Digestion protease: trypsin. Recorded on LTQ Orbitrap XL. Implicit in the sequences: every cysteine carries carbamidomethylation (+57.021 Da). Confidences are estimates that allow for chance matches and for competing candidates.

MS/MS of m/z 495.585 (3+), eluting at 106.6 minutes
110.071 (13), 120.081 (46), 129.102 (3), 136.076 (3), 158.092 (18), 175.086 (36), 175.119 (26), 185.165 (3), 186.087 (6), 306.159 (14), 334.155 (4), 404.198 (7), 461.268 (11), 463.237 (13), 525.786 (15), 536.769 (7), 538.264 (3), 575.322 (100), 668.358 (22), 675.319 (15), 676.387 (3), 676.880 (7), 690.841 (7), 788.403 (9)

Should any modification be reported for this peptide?
No modifications to list.

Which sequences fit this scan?
NANLFHLHYAER
Estimated confidence: 0.99

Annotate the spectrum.
imm(F) at 120.08, y1 at 175.12, a2 at 158.09, y5 at 675.32, imm(H) at 110.07, y7++ at 463.24, y6 at 788.40, y8++ at 536.77, b2 at 186.09, imm(Y) at 136.08, y4 at 538.26

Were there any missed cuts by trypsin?
No.

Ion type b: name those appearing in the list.
b2.